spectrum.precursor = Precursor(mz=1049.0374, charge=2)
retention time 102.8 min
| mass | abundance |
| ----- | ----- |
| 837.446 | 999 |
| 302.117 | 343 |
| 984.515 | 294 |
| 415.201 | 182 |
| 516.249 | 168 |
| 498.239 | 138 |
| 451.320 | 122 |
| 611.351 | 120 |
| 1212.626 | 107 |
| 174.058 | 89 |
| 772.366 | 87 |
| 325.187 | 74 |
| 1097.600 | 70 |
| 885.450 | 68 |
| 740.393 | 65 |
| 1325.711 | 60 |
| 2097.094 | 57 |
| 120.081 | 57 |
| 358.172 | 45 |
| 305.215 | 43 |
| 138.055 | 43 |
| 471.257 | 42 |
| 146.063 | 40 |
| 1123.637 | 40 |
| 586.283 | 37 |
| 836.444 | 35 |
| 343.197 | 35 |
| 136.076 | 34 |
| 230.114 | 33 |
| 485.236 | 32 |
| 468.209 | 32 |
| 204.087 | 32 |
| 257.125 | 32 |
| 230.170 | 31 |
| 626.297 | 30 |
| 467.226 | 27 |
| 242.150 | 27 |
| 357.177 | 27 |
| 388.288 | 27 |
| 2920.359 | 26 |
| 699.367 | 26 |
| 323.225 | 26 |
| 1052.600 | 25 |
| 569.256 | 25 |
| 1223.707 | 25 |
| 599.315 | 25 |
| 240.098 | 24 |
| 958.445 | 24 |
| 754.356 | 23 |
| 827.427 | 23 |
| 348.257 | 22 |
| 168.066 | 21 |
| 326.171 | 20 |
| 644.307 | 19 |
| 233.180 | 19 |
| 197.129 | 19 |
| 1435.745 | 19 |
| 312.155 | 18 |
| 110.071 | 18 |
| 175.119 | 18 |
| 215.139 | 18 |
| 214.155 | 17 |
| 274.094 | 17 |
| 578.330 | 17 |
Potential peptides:
* [+42.0106]-MQLTQQLDLFPEC[+57.0215]K[+304.2071] - high
Calculated mass: 2096.0607 Da; Error: -0.2 ppm; Backbone bonds with an ion: 13 of 13; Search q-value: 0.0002
Peak annotations: 451.320 y1 +K[+304.2071]; 611.351 y2 +C[+57.0215]; 740.393 y3 +E; 837.446 y4 +P; 984.515 y5 +F; 1097.600 y6 +L; 1212.626 y7 +D; 1325.711 y8 +L; 174.058 b1 +[+42.0106]-M; 302.117 b2 +Q; 415.201 b3 +L; 516.249 b4 +T; 644.307 b5 +Q; 772.366 b6 +Q; 885.450 b7 +L; 498.239 b4-H2O; 626.297 b5-H2O; 754.356 b6-H2O; 146.063 a1; 197.129 internal LT-H2O; 214.155 internal QL-CO; 215.139 internal LT; 230.114 internal TQ; 242.150 internal QL; 257.125 internal QQ; 325.187 internal QLT-H2O; 343.197 internal QLT; 357.177 internal QLD; 358.172 internal TQQ; 471.257 internal QLTQ; 485.236 internal QQLD; 120.081 imm(F); 305.215 tag ion

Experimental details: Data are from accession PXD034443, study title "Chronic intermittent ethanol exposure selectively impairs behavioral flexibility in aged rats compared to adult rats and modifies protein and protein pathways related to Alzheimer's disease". Organism of origin: Rattus norvegicus. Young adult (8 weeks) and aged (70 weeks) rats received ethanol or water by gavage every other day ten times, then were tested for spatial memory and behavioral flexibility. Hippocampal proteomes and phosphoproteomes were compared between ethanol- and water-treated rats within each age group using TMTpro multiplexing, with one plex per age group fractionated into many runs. Sample details: material: hippocampus; time: aged (70 weeks old at start); tmt mix: ethanol gavage and water gavage rats; fraction: 24. Proteins were subjected to digestion with trypsin. MS used: Q Exactive HF.